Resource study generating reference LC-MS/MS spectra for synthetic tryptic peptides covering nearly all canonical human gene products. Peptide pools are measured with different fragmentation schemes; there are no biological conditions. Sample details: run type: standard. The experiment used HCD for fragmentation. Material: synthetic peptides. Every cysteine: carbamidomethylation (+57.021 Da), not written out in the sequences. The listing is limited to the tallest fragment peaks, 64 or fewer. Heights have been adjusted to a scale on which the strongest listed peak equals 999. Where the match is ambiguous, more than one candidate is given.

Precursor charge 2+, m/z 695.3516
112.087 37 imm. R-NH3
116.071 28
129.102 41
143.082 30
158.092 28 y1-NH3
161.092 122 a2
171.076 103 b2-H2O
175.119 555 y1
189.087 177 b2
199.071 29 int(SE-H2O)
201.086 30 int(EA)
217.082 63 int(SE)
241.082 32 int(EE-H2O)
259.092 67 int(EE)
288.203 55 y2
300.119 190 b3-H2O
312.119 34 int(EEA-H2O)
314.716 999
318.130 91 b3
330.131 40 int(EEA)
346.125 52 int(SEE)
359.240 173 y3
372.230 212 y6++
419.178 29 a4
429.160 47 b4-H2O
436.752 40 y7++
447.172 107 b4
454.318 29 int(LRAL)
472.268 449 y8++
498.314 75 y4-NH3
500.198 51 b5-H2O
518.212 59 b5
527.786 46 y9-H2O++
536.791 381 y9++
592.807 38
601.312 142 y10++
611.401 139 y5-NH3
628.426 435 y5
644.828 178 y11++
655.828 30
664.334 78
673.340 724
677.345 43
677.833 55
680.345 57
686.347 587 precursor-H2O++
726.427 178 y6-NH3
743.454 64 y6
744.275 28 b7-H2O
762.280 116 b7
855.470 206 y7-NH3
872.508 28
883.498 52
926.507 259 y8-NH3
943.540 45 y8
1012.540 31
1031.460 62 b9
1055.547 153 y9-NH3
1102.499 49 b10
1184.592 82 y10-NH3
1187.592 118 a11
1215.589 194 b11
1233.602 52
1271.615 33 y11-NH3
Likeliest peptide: TSEEAEDLRALR
Match probability: 99%
PTMs: none
Molecular formula: C56H96N18O23
Calculated mass: 1388.6896 Da
Mass error: -0.7 ppm
Explained intensity: 74%
Order not shown by the fragments: L8-R9